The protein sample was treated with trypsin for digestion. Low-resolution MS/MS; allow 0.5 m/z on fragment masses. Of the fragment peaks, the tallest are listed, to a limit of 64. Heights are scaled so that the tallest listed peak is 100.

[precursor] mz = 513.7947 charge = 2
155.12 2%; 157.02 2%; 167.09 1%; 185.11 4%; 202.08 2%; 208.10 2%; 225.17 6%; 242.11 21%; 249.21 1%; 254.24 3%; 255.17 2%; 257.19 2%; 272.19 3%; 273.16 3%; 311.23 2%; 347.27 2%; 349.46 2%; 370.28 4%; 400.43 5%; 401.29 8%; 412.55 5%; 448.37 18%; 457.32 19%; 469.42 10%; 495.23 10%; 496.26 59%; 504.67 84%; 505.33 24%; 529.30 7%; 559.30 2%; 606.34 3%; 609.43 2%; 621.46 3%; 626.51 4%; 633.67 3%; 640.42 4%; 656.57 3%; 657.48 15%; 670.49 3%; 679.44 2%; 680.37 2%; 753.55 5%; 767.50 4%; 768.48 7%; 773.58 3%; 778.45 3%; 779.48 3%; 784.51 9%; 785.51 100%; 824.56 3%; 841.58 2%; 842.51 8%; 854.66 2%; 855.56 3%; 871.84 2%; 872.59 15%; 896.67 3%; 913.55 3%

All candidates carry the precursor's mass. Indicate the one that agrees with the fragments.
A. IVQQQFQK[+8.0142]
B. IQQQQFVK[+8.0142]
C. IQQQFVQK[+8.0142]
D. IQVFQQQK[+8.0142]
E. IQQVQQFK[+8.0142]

Selected: B, IQQQQFVK[+8.0142]. Ion types: b and y; matched: 5 for A, 13 for B, 9 for C, 6 for D and 9 for E.

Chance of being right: 99%
Labelled peaks:
* 155.12 = y1
* 254.24 = y2
* 401.29 = y3
* 529.30 = y4
* 657.48 = y5
* 785.51 = y6
* 913.55 = y7
* 457.32 = y7 2+
* 242.11 = b2
* 370.28 = b3
* 626.51 = b5
* 773.58 = b6
* 872.59 = b7
* 640.42 = y5-NH3
* 767.50 = y6-H2O
* 768.48 = y6-NH3
* 225.17 = b2-NH3
* 609.43 = b5-NH3
* 855.56 = b7-NH3
* 504.67 = p-H2O 2+